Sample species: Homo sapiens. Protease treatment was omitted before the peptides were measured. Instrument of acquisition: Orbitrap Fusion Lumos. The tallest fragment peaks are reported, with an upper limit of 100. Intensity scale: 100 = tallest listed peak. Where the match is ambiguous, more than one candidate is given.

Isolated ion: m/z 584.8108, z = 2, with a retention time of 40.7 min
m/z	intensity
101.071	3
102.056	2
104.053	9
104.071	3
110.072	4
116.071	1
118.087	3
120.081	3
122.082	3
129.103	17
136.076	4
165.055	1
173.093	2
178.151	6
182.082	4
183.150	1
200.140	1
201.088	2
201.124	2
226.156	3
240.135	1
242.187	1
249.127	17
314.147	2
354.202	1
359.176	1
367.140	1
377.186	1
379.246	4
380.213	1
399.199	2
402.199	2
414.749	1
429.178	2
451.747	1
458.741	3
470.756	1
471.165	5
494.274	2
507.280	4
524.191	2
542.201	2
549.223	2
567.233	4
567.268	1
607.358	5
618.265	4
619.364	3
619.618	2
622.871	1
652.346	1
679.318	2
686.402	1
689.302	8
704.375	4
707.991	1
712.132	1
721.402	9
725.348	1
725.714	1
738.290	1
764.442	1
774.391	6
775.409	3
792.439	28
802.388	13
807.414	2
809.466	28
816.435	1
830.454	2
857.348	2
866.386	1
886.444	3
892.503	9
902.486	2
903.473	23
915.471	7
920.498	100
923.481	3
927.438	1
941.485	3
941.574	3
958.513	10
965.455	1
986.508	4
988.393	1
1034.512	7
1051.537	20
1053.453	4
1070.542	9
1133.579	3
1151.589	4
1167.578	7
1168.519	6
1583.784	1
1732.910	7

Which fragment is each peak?
Imm-Q (101.071) | Imm-M (104.053) | Imm-H (110.072) | y(1) (118.087) | b(2) (242.187) | y(2) (249.127) | int. NAQ (314.147) | y(3)-H2O (359.176) | y(3) (377.186) | b(3) (379.246) | b(8)-H2O++ (451.747) | b(4) (494.274) | b(5) (607.358) | b(6)-NH3 (704.375) | b(6) (721.402) | a(7) (764.442) | b(7)-NH3 (775.409) | b(7) (792.439) | a(8) (892.503) | b(8)-H2O (902.486) | b(8)-NH3 (903.473) | b(8) (920.498) | y(8) (927.438) | b(9)-NH3 (1034.512) | b(9) (1051.537)

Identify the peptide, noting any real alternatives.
{"KLHDINAQMV": 0.99}

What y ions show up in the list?
y1, y2, y3 and y8.

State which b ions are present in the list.
b2, b3, b4, b5, b6, b7, b8 and b9.

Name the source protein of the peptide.
AP-2 complex subunit beta (AP2B1, P63010), residues 147 to 156.